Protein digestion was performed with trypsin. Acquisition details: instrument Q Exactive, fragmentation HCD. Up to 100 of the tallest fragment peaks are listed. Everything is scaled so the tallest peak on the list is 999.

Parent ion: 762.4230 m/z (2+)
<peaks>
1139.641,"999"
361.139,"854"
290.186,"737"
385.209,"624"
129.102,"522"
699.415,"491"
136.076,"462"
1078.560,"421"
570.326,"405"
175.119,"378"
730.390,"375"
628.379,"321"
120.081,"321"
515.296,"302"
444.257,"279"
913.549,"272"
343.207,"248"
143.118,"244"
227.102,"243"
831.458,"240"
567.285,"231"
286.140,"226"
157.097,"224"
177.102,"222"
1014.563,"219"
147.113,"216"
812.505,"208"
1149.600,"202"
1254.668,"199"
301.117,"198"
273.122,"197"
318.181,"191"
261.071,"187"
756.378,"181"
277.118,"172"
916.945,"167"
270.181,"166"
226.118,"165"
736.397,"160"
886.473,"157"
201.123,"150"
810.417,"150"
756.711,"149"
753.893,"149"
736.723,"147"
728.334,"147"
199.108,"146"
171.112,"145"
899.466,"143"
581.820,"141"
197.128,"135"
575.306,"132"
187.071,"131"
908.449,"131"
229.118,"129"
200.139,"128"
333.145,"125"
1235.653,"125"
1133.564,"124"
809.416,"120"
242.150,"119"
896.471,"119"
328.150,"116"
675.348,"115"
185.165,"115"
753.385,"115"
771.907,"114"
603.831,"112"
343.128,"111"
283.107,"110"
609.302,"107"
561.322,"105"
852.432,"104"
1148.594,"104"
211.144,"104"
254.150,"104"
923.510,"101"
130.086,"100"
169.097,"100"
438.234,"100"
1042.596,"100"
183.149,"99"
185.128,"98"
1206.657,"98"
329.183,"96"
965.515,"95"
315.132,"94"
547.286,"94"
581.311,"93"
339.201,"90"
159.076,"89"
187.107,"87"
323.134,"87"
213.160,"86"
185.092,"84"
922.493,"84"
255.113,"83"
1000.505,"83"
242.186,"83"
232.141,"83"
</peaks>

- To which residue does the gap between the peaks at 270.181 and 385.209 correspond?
  The difference is 115.028, which corresponds to aspartate (D), residue mass 115.027.

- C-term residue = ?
  That is arginine (R).

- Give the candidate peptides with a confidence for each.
  VGLDPETLALATPAR
Chance of being right: 0.99
Could also be: nothing close

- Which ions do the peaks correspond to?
  1139.641: y11
385.209: b4
129.102: a2
699.415: y7
570.326: y11++
175.119: y1
628.379: y6
515.296: y5
444.257: y4
913.549: y9
343.207: y3
286.140: int(GLD)
157.097: b2
812.505: y8
1254.668: y12
270.181: b3
896.471: b9
328.150: int(PET)
561.322: y11-H2O++
1042.596: y10
242.186: a3

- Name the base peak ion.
  You are looking at y11 at m/z 1139.641, which corresponds to the last 11 residues (PETLALATPAR), charge 1+.